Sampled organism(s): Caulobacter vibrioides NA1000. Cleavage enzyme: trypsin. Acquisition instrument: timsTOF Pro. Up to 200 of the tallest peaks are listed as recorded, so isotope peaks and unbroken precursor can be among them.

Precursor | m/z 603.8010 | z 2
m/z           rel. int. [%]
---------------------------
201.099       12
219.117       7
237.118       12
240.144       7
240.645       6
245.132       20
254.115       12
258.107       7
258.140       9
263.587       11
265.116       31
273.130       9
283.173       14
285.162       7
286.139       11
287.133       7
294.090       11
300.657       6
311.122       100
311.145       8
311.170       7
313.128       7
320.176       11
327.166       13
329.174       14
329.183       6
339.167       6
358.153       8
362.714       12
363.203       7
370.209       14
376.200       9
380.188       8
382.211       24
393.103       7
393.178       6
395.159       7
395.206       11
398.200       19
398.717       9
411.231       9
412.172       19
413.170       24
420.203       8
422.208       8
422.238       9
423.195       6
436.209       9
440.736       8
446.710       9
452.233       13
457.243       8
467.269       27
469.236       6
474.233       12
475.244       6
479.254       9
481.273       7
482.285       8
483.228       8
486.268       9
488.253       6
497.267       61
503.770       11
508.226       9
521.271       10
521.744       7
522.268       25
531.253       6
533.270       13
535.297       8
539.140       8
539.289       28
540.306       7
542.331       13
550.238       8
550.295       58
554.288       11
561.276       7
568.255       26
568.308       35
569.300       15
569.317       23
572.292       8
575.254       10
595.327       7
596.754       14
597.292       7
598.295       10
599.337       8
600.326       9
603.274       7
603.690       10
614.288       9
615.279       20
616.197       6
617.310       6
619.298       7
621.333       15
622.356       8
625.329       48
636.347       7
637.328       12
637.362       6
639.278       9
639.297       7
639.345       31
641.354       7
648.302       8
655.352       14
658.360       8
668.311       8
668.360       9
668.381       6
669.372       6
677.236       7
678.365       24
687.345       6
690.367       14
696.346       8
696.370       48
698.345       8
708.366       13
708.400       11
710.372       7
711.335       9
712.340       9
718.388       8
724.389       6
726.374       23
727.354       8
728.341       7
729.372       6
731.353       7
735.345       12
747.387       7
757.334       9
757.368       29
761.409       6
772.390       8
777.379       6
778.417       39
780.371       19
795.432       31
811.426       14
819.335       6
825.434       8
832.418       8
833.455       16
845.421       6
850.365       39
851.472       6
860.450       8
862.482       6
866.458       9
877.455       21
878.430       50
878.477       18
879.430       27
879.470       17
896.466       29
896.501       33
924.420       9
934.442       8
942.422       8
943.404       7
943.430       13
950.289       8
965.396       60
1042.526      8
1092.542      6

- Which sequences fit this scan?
  AVASPAAAGVTYE [near certain]

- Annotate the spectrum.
  311.122	y2
311.170	b4-18
327.166	ASPA internal
329.183	b4
412.172	y3
479.254	b6-18
497.267	b6
550.295	b7-18
568.255	y5
568.308	b7
569.317	b7 isotope
621.333	b8-18
639.297	y6
639.345	b8
678.365	b9-18
696.370	b9
795.432	b10
878.430	y9
878.477	b11-18
879.430	y9 isotope
896.466	b11

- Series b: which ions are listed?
  b4, b6, b7, b8, b9, b10 and b11.